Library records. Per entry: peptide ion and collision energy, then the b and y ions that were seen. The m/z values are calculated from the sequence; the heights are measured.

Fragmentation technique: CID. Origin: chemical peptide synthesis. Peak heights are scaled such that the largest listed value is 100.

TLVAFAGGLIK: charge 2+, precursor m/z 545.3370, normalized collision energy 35
215.139 / 33 = b2
244.166 / 2 = y5^2+
260.197 / 5 = y2
314.207 / 21 = b3
373.281 / 3 = y3
385.245 / 11 = b4
388.737 / 1 = y8^2+
430.302 / 7 = y4
438.271 / 17 = y9^2+
487.324 / 24 = y5
494.813 / 1 = y10^2+
532.313 / 11 = b5
558.361 / 19 = y6
603.350 / 12 = b6
660.372 / 4 = b7
705.429 / 38 = y7
717.393 / 2 = b8
776.466 / 66 = y8
830.477 / 7 = b9
875.535 / 100 = y9
943.561 / 14 = b10

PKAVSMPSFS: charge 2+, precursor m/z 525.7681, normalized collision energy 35
226.155 / 10 = b2
253.118 / 15 = y2
396.261 / 25 = b4
437.203 / 100 = y4
473.247 / 50 = b9^2+
483.293 / 15 = b5
568.244 / 15 = y5
614.333 / 90 = b6
655.276 / 10 = y6
798.418 / 30 = b8
825.381 / 5 = y8
945.486 / 10 = b9

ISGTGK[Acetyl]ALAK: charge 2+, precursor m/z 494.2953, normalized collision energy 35
147.113 / 2 = y1
201.123 / 24 = b2
218.150 / 9 = y2
258.145 / 1 = b3
331.234 / 8 = y3
359.193 / 9 = b4
365.727 / 1 = y7^2+
385.724 / 19 = b8^2+
394.237 / 13 = y8^2+
402.271 / 9 = y4
416.214 / 2 = b5
437.753 / 17 = y9^2+
572.377 / 6 = y5
586.320 / 2 = b6
629.398 / 39 = y6
657.357 / 2 = b7
730.446 / 12 = y7
770.441 / 8 = b8
787.467 / 100 = y8
841.478 / 7 = b9
874.499 / 42 = y9

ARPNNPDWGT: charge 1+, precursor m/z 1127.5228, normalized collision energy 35
439.241 / 2 = b4
553.284 / 6 = b5
575.246 / 2 = y5
689.289 / 1 = y6
765.364 / 100 = b7
900.385 / 9 = y8
951.443 / 3 = b8
1008.465 / 9 = b9

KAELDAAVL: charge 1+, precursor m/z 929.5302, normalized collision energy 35
329.182 / 1 = b3
442.266 / 3 = b4
557.293 / 11 = b5
628.330 / 8 = b6
699.367 / 29 = b7
798.436 / 100 = b8

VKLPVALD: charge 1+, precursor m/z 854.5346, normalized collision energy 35
318.166 / 2 = y3
341.255 / 3 = b3
438.307 / 3 = b4
514.287 / 95 = y5
537.376 / 25 = b5
608.413 / 33 = b6
627.371 / 45 = y6
721.497 / 100 = b7
755.466 / 5 = y7